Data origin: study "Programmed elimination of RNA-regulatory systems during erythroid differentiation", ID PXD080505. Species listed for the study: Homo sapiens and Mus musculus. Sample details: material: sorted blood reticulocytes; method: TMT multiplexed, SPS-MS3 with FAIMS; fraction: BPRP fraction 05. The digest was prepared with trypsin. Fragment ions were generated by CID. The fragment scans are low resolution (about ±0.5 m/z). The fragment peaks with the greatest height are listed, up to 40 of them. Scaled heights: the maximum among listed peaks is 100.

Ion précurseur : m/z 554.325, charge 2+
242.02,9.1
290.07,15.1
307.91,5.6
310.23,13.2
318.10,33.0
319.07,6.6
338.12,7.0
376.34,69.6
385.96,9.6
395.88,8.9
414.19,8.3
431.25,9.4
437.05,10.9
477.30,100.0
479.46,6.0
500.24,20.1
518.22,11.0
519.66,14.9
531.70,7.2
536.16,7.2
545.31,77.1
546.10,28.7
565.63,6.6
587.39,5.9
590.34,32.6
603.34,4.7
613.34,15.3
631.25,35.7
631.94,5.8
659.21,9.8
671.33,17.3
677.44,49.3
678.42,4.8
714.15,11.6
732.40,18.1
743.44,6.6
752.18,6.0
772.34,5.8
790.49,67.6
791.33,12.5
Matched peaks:
ion	m/z
y1	376.34
y2	477.30
y3	590.34
y4	677.44
y5	790.49
y5++	395.88
b2	318.10
b3	431.25
b4	518.22
b5	631.25
b6	732.40
b3-NH3	414.19
b4-H2O	500.24
b5-H2O	613.34
a2	290.07
a5	603.34
p-H2O++	545.31
y4 isotope	678.42
y5 isotope	791.33
Candidates:
1) WMLSLTK[+229.1629] - 98%
Modifications: a TMT 6/10/11-plex tag on K7 | Elemental formula: C49[13C]4H87N10[15N]O12S | Theoretical neutral mass: 1106.6361 Da | Cleavages seen: 5 of 6 | Protein match: 2',3'-cyclic-nucleotide 3'-phosphodiesterase (Cnp, P16330) | Position in protein: 379-385 | Taxon: Mus musculus | Measured neutral mass: 1106.635 Da | Residues the ladder does not order: W1-M2